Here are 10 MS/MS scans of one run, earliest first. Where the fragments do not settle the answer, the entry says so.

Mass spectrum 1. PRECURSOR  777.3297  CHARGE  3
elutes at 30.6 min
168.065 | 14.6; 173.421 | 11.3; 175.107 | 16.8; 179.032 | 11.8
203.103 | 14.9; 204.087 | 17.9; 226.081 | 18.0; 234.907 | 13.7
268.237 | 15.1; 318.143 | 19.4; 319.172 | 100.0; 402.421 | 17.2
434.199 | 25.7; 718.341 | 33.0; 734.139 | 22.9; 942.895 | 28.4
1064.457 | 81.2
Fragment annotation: y3 +GSR (319.17), y4 +D (434.20), y7 +NAV (718.34), y11 (1064.46), y18 2+ (942.90), b2 +TT (203.10), a2 (175.11)
Best candidate: TTNQSSQYSHMGSSDNAVDGSR via the M+1 peak (confidence 0.85)

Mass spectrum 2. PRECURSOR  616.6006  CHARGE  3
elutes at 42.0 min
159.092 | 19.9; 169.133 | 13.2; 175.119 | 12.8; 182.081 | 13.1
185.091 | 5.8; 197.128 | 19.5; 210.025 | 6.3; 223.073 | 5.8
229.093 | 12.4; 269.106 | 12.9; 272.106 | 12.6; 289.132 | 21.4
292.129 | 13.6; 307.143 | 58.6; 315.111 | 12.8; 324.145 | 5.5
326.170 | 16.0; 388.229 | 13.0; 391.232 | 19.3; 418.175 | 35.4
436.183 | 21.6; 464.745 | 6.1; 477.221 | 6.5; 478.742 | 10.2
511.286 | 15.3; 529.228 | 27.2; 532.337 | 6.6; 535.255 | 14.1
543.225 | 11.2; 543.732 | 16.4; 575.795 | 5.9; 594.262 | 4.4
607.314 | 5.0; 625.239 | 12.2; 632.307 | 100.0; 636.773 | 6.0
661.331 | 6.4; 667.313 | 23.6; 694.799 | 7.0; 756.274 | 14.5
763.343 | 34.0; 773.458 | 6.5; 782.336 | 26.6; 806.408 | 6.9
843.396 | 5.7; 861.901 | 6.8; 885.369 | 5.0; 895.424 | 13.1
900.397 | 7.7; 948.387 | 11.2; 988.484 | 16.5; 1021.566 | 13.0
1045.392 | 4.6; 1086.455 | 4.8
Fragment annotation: y2 +C(+57.02)K (307.14), y3 +E (436.18), y4 +V (535.26), y5 +P (632.31), y6 +M (763.34), y7 +H (900.40), y10 2+ +GEW (636.77), b8 (948.39), b9 2+ +H (543.23), y2-H2O (289.13), y3-H2O (418.18), b3-H2O (315.11), int(PV-CO) (169.13), int(PV) (197.13), int(HM) (269.11), int(WH) (324.15), int(PVE) (326.17), imm. W (159.09)
Best candidate: ATC(+57.02)KN(+0.98)GEWHMPVEC(+57.02)K (confidence 0.90)

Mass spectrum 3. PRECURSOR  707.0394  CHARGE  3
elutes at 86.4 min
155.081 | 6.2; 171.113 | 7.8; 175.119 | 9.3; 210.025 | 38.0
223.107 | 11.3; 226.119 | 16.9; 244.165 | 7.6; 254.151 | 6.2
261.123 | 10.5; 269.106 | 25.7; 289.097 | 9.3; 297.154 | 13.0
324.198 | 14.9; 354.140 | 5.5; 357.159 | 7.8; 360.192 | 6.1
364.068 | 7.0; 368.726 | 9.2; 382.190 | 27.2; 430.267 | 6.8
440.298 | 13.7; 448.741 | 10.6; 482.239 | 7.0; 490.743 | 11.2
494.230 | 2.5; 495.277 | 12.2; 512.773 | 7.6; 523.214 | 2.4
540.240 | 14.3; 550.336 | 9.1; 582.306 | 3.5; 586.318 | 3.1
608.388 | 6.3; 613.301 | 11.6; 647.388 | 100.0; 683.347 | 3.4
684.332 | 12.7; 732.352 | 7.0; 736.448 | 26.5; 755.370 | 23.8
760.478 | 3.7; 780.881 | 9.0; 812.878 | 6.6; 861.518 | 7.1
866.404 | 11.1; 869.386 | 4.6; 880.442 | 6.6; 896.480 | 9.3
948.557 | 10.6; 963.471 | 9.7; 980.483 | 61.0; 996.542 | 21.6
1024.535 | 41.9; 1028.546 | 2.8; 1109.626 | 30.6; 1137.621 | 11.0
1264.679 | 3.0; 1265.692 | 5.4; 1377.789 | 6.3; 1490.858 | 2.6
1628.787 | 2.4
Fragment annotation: y5 (613.30), y6 +A (684.33), y7 +A (755.37), y9 +PQ (980.48), y9 2+ (490.74), b2 +GL (171.11), b4 +IR (440.30), b6 +PA (608.39), b7 +Q (736.45), b7 2+ (368.73), b8 +C(+57.02) (896.48), b8 2+ (448.74), b9 +Q (1024.54), b9 2+ (512.77), b10 +I (1137.62), y8-NH3 (866.40), y9-NH3 2+ (482.24), a9 (996.54), a10 (1109.63), int(PAQ) (297.15), int(PQAAGD) (540.24)
Best candidate: GLIRPAQC(+57.02)QIPQAAGDFFK via the M+2 peak (confidence 0.99)

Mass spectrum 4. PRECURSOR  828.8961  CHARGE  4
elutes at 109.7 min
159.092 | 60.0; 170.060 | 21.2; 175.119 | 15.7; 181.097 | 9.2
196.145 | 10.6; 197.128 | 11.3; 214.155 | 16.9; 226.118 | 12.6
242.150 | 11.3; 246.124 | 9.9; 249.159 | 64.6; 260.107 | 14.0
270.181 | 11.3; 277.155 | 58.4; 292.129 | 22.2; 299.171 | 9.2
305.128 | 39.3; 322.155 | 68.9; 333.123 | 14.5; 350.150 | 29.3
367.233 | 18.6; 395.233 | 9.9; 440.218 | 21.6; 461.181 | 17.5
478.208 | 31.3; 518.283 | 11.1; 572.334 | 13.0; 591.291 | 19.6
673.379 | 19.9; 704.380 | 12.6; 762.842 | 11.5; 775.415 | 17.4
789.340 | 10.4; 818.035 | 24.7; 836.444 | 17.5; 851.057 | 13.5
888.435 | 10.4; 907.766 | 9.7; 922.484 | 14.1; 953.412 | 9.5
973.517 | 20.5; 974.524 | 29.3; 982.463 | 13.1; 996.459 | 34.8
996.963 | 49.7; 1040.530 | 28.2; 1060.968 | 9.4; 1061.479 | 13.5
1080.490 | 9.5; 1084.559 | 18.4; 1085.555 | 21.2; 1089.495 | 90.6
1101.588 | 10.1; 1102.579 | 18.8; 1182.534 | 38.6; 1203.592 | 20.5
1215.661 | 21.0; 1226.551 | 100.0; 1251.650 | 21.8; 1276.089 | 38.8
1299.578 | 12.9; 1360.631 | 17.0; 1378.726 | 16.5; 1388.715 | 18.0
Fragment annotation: y1 +R (175.12), y4 +HLF (572.33), y5 +T (673.38), y6 +Y (836.44), y8 +GF (1040.53), y9 +Y (1203.59), y11 +GK (1388.72), y16 2+ (996.46), y17 2+ +E (1060.97), y18 2+ +G (1089.50), y19 2+ +W (1182.53), y23 2+ (1360.63), b2 +WY (350.15), b3 +Q (478.21), b4 +I (591.29), y18-H2O 2+ (1080.49), b3-NH3 (461.18), b16-NH3 2+ (953.41), a2 (322.16), int(GIV) (270.18), int(QIG) (299.17), imm. W (159.09), y16 2+ M+1 (996.96), y17 2+ M+1 (1061.48)
Best candidate: WYQIGIVSWGEGC(+57.02)DRDGKYGFYTHLFR via the M+2 peak (confidence 0.99)

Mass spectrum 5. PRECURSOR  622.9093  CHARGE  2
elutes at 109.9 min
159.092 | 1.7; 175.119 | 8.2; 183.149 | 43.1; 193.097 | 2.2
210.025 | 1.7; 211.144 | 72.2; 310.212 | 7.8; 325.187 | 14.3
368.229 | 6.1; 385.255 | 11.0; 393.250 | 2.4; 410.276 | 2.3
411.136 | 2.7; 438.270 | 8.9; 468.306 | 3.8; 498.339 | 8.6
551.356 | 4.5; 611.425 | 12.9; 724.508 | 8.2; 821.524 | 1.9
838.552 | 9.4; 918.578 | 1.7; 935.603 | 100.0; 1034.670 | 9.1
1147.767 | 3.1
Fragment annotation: y1 +R (175.12), y3 +PI (385.26), y4 +I (498.34), y5 +I (611.43), y6 +I (724.51), y7 +N (838.55), y8 +P (935.60), y8 2+ (468.31), y9 +V (1034.67), b2 +PL (211.14), b3 +V (310.21), y3-NH3 (368.23), y7-NH3 (821.52), y8-NH3 (918.58), a2 (183.15), int(PNI) (325.19), int(PNII) (438.27), int(PNIII) (551.36)
Best candidate: PLVPNIIIPIR (confidence 0.99)

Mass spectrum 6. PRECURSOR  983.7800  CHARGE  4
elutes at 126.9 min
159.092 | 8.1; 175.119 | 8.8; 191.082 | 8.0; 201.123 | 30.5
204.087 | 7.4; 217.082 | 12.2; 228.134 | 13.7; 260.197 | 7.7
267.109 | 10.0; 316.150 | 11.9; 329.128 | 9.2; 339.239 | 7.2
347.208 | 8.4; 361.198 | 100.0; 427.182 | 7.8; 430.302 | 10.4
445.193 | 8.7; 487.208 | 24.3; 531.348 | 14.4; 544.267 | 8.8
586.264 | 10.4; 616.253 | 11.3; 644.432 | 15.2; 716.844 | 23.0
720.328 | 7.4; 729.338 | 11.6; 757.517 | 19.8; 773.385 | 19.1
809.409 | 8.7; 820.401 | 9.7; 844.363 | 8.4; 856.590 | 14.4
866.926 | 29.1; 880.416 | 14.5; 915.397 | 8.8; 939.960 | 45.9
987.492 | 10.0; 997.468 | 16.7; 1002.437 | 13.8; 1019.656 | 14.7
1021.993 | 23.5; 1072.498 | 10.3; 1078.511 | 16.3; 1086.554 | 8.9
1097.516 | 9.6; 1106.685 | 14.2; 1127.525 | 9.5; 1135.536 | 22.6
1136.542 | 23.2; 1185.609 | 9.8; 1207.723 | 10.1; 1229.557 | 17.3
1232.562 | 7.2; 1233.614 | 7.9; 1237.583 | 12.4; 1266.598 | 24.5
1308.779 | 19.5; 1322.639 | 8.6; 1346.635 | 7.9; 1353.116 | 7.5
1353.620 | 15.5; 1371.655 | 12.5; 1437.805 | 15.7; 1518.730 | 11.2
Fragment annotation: y2 +IK (260.20), y4 +GL (430.30), y5 +T (531.35), y6 +L (644.43), y7 +L (757.52), y8 +V (856.59), y9 +Y (1019.66), y10 +S (1106.69), y11 +T (1207.72), y12 +T (1308.78), y13 +E (1437.81), b3 +YWH (487.21), b4 +E (616.25), b5 +I (729.34), b6 +D (844.36), b7 +A (915.40), b8 +S (1002.44), b10 +LN (1229.56), b9-H2O (1097.52), int(PLK) (339.24), imm. W (159.09)
Best candidate: YWHEIDASLNPLKPDKVSAQTVETTSYVLLTGLIK via the M+2 peak (confidence 0.98)

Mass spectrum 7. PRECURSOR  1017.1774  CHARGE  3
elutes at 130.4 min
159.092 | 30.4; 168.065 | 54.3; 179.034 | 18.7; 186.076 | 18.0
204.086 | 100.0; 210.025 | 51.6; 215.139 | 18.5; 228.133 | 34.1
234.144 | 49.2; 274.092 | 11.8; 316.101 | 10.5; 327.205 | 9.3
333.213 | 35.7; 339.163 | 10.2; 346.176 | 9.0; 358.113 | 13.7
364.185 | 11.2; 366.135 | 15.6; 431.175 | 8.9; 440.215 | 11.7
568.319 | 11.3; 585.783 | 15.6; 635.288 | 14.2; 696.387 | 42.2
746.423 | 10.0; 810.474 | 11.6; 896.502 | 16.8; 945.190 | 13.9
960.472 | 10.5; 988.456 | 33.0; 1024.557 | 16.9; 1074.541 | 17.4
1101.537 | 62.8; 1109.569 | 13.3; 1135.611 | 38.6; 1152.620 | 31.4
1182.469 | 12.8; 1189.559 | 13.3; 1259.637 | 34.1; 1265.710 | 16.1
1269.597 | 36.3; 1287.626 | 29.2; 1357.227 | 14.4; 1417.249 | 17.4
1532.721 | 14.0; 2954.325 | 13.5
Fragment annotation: y2 +SK (234.14), y3 +V (333.21), y6 +SYL (696.39), y8 +SI (896.50), y9 +Q (1024.56), y10 +Q (1152.62), y11 +I (1265.71), b8 (988.46), b9 +I (1101.54), b11 +SV (1287.63), y10-NH3 (1135.61), b4-H2O (440.22), b10-H2O 2+ (585.78), a2 (215.14), a11 (1259.64), int(SYI-H2O) (346.18), int(SYI) (364.19), int(SVED) (431.18)
Best candidate: ELSQC(+57.02)RDVISVEDSYIQQSISYLVSK via the M+3 peak (confidence 0.90)

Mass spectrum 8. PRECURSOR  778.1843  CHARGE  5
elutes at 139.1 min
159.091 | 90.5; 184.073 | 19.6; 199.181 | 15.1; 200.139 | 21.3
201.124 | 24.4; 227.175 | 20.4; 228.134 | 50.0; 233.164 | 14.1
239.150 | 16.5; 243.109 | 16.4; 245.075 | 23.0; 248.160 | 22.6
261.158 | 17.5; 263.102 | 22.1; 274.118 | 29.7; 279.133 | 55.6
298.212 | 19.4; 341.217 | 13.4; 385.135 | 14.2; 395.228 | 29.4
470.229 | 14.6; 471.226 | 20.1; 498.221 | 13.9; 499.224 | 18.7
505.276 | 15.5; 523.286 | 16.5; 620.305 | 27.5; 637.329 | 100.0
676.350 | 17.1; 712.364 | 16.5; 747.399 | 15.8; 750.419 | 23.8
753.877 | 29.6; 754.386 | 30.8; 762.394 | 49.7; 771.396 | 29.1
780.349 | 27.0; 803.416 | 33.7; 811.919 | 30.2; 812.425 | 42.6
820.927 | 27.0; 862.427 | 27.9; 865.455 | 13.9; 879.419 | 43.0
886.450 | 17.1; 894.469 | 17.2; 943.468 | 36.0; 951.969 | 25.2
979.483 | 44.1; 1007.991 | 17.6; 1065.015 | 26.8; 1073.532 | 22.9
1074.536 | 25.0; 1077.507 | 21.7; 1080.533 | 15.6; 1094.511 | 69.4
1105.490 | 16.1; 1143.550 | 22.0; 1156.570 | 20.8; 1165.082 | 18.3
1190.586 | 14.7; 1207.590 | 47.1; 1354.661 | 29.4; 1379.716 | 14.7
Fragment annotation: y2 +TK (248.16), y3 +F (395.23), y4 +Q (523.29), y5 +N (637.33), y6 +I (750.42), y8 +DN (979.48), y9 +D (1094.51), y10 +L (1207.59), y11 +F (1354.66), b13 2+ (771.40), b14 2+ +V (820.93), b15 2+ +F (894.47), b16 2+ +D (951.97), y4-H2O (505.28), y5-NH3 (620.31), b2-H2O (239.15), b11-H2O 2+ (676.35), b12-NH3 2+ (712.36), b13-H2O 2+ (762.39), b14-H2O 2+ (811.92), b14-NH3 2+ (812.43), b16-NH3 2+ (943.47), b17-NH3 2+ (1007.99), b18-NH3 2+ (1065.02), int(NL-CO) (200.14), int(TV) (201.12), int(NL) (228.13), int(FL-CO) (233.16), int(NQ) (243.11), int(DE) (245.08), int(FL) (261.16), int(FD) (263.10), int(SW) (274.12), imm. W (159.09)
Best candidate: QKNVNKEFHMLATVFDENLSWFLDDNINQFTK via the M+1 peak (confidence 0.85)

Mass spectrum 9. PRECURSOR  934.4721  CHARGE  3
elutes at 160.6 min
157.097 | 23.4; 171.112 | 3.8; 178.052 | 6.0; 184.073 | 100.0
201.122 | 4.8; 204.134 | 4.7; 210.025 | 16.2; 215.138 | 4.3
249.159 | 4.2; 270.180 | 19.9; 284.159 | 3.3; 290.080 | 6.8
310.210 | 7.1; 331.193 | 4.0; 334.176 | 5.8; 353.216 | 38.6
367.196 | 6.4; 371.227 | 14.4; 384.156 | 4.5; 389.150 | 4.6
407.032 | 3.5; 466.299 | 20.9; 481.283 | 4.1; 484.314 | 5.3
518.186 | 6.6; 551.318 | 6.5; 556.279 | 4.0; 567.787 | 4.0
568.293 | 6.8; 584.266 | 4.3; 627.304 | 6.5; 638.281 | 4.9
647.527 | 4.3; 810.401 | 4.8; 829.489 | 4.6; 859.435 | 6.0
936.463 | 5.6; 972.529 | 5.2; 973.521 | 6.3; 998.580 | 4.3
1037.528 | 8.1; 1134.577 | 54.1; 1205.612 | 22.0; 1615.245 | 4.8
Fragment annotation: y2 +GK (204.13), y3 +Y (367.20), y5 +AL (551.32), y10 (1037.53), y11 +P (1134.58), y11 2+ (567.79), y12 +A (1205.61), b1 +(+43.01)-L (157.10), b2 +L (270.18), b3 +T (371.23), b4 +L (484.31), b3-H2O (353.22), b4-H2O (466.30), int(VA) (171.11), int(LT) (215.14), int(C(+57.02)E) (290.08), int(GYL) (334.18), int(YGY) (384.16), int(C(+57.02)EV) (389.15), int(C(+57.02)EVE) (518.19), int(PTGDNV) (584.27)
Best candidate: (+43.01)-LLTLC(+57.02)EVEVYGYLAPTGDNVALYGK (confidence 0.40)

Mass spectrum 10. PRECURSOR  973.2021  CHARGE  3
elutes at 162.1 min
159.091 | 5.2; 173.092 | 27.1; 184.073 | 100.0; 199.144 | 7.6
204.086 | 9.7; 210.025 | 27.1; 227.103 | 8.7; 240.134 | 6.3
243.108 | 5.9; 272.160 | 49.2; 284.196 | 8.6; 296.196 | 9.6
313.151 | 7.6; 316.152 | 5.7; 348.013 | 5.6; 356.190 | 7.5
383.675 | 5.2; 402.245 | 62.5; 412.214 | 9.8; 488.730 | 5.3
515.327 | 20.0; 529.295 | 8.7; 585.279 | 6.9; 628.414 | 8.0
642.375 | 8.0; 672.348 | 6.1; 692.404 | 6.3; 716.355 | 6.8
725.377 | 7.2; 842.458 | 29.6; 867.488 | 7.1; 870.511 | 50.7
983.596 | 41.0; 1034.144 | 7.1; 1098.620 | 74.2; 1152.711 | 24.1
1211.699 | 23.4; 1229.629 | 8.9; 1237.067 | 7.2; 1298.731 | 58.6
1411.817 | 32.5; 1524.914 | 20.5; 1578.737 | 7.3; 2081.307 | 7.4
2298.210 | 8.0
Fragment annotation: y4 (402.25), y5 +I (515.33), y6 +L (628.41), y8 +NQ (870.51), y9 +I (983.60), y10 +D (1098.62), y11 +L (1211.70), y12 +S (1298.73), y13 +I (1411.82), y14 +I (1524.91), b2 +TA (173.09), b3 +V (272.16), b6 +VSA (529.30), b7 +L (642.38), b9 +EA (842.46), b12 +MQQ (1229.63), int(VV) (199.14), int(NQ) (243.11), int(LIG) (284.20), int(INQ) (356.19)
Best candidate: TAVVSALEAMQQYIISLDINQLIGGLR via the M+1 peak (confidence 0.99)

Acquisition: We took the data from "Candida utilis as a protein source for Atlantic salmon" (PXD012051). Sample origin: Salmo salar. Sample conditions: material: blood plasma. The digest was prepared with trypsin. Tandem mass spectra were obtained on Q Exactive.